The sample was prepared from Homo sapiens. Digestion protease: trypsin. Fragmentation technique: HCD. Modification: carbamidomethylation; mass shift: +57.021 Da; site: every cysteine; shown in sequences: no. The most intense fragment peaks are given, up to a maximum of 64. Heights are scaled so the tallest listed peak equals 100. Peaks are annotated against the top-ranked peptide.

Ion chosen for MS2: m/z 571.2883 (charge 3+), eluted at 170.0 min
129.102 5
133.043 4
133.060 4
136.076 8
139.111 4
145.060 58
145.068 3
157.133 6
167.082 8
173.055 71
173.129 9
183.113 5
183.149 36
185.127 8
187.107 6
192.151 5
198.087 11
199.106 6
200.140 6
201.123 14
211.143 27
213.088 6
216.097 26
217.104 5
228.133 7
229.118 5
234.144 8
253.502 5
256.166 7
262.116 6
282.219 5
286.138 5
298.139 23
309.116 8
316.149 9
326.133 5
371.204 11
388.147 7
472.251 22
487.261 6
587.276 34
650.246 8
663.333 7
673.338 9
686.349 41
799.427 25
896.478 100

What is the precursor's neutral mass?
The neutral mass is 1710.843 Da, from (m/z − 1.00728) × 3.

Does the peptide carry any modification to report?
Yes, specifically carbamylation on the N-terminus.

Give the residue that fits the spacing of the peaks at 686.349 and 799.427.
The separation is 113.078, consistent with leucine or isoleucine (L/I) at residue mass 113.084.

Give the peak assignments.
- 234.144: y2 +SK
- 371.204: y3 +H
- 472.251: y4 +T
- 587.276: y5 +D
- 686.349: y6 +V
- 799.427: y7 +L
- 896.478: y8 +P
- 173.055: b1 +[+43.0058]-E
- 388.147: b3 +TN
- 129.102: y1-H2O
- 145.060: a1
- 173.129: int. SL-CO
- 183.113: int. SL-H2O
- 183.149: int. LP-CO
- 198.087: int. TN-H2O
- 200.140: int. NL-CO
- 201.123: int. SL
- 211.143: int. LP
- 216.097: int. TN
- 228.133: int. NL
- 229.118: int. LD
- 298.139: int. LDS-H2O
- 316.149: int. LDS

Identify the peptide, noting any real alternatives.
[+43.0058]-ETNLDSLPLVDTHSK
Probability correct: 99%

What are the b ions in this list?
b1 and b3.